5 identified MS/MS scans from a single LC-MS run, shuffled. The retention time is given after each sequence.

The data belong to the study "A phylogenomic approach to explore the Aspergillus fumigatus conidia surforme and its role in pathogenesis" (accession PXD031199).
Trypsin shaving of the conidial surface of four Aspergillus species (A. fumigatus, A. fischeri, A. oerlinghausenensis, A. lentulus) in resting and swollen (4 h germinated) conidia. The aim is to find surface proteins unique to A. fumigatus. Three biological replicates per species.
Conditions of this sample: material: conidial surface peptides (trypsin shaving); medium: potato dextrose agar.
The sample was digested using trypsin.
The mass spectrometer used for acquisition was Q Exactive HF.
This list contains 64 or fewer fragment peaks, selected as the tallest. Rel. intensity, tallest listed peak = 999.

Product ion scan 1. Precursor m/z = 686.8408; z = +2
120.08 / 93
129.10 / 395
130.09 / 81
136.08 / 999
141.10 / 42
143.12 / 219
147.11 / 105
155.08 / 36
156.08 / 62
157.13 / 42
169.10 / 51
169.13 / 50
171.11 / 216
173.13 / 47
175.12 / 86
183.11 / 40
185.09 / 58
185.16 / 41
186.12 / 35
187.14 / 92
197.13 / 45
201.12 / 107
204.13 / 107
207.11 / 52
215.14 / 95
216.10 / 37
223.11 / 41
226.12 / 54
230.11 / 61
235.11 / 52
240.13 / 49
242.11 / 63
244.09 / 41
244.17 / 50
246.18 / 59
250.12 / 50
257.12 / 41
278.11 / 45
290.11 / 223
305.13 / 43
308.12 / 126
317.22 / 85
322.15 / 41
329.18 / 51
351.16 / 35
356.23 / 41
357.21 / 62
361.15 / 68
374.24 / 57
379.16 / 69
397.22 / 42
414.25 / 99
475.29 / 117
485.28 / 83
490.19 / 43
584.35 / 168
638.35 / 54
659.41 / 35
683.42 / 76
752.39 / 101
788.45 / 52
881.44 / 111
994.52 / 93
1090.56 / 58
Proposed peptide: GSYALENYTQVK
Est. probability: 0.99
What each peak is: immonium Y 136.08, y1-H2O 129.10, b3-H2O 290.11, b3 308.12, y4 475.29, y7 881.44, y1 147.11, y6 752.39, y8 994.52, y1-NH3 130.09, b4 379.16, b4-H2O 361.15, y3-NH3 357.21, y2 246.18, y3 374.24, y5 638.35, internal TQV 329.18, y3-H2O 356.23
Retention time: 44.4 min

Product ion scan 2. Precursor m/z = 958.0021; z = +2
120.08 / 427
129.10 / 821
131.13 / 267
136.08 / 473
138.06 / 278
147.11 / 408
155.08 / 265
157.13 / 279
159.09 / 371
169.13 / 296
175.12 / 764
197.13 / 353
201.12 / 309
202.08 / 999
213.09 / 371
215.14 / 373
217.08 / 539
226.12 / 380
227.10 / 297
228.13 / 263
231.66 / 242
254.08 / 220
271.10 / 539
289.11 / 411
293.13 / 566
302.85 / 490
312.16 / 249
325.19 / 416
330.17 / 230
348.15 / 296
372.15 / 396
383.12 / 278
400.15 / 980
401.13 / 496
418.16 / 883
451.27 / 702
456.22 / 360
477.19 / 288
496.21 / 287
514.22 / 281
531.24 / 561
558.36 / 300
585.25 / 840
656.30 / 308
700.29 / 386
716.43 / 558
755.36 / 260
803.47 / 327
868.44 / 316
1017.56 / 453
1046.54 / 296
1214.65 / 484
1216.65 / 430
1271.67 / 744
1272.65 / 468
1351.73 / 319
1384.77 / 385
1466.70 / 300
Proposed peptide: SNSEIIGPAGWSGTIQVAK
Est. probability: 0.99
What each peak is: b2 202.08, b4-H2O 400.15, b4 418.16, y1-H2O 129.10, y13 1271.67, b5 531.24, y7 716.43, b3-H2O 271.10, b4-NH3 401.13, y12 1214.65, b3 289.11, y1 147.11, y14 1384.77, internal GPA 226.12, immonium W 159.09, y8 803.47, y2-NH3 201.12, y5 558.36, b5-NH3 514.22
Retention time: 53.5 min

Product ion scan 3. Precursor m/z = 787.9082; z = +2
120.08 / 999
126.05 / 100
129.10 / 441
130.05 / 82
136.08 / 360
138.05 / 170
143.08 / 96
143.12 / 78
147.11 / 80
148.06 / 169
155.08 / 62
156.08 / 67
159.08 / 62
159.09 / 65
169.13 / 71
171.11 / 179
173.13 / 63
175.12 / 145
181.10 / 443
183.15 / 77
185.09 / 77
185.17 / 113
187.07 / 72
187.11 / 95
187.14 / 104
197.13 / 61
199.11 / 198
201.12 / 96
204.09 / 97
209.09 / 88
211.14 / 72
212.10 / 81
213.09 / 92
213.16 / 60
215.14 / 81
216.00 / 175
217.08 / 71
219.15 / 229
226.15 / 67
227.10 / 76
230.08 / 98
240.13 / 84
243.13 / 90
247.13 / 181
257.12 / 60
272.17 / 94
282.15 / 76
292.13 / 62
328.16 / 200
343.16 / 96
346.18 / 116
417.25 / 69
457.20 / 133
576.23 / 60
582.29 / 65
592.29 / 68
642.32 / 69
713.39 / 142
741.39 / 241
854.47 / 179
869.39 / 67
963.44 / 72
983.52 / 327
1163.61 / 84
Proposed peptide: AAQGEKGVIEPTFVE
Est. probability: 0.99
What each peak is: immonium F 120.08, b10 983.52, b8 741.39, b4 328.16, y2 247.13, b9 854.47, y1 148.06, a8 713.39, b5 457.20, internal PTF 346.18, b2 143.08, b12-H2O 1163.61, y1-H2O 130.05, b7 642.32, y5 592.29, internal AQG 257.12
Retention time: 48.6 min

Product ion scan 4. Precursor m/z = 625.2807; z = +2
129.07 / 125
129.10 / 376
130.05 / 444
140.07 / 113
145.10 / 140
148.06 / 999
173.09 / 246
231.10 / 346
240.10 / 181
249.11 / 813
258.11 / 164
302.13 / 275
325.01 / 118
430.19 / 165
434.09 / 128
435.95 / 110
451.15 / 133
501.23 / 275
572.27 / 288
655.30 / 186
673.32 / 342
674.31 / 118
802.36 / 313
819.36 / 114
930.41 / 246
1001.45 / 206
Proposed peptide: KGEGEATEQATE
Est. probability: 0.99
What each peak is: y1 148.06, y2 249.11, y1-H2O 130.05, y2-H2O 231.10, b7 673.32, b8 802.36, b6 572.27, y3-H2O 302.13, b5 501.23, internal AT 173.09, b9 930.41, b10 1001.45, b7-H2O 655.30, internal EQ-H2O 240.10, y4-H2O 430.19, internal EQ 258.11, internal AT-CO 145.10
Retention time: 20.1 min

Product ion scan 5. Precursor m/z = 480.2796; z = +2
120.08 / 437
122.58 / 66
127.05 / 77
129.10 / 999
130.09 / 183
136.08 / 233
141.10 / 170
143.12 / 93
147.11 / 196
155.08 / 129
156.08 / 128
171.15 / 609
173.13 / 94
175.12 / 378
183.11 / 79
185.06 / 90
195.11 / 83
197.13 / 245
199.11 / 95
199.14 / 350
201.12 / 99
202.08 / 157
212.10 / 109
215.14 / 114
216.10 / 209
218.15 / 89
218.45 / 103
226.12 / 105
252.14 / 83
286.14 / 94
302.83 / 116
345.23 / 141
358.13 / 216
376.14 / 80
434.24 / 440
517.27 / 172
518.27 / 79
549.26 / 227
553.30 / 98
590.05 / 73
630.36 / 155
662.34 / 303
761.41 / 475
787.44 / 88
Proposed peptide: VVVLDSTAR
Est. probability: 0.99
What each peak is: a2 171.15, y7 761.41, y4 434.24, y1 175.12, b2 199.14, y6 662.34, y5 549.26
Retention time: 37.8 min